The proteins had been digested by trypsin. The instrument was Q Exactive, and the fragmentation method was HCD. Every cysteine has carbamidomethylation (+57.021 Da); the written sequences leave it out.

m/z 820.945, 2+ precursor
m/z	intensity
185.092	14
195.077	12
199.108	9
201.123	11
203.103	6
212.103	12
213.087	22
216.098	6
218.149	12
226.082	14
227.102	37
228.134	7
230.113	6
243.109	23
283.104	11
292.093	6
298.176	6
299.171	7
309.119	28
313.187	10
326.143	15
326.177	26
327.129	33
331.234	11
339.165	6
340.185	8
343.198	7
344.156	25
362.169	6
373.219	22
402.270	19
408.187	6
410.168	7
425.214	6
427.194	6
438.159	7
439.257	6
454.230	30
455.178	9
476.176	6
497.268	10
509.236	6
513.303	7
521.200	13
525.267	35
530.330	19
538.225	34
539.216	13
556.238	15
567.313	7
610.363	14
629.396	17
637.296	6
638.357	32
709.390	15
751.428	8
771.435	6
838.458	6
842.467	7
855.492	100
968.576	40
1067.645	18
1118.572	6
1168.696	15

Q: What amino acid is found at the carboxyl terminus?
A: Residue: lysine (K).

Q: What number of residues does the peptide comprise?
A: 15 residues in total.

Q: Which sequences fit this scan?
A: ETNQTVLPEVQALAK
Confidence: very high, 99%

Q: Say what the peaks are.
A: 201.123 y2-NH3 | 203.103 a2 | 213.087 b2-H2O | 218.149 y2 | 299.171 internal-VQA | 313.187 internal-QAL | 326.143 internal-TNQ-H2O | 327.129 b3-H2O | 331.234 y3 | 340.185 internal-LPE | 344.156 internal-TNQ | 402.270 y4 | 439.257 internal-VLPE | 454.230 internal-PEVQ | 513.303 y5-NH3 | 525.267 internal-PEVQA | 530.330 y5 | 556.238 b5-H2O | 629.396 y6 | 855.492 y8 | 968.576 y9 | 1067.645 y10 | 1168.696 y11

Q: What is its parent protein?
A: Probable eukaryotic initiation factor 4A (LMXM_31_0400, E9B2G1), residues 516 to 530.

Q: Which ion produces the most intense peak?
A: m/z 855.492 is labelled y8, which refers to the last 8 residues (PEVQALAK), charge 1+.

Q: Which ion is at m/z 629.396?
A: m/z 629.396 = y6; the last 6 residues (VQALAK), charge 1+.

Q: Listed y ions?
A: y2, y3, y4, y5, y6, y8, y9, y10 and y11.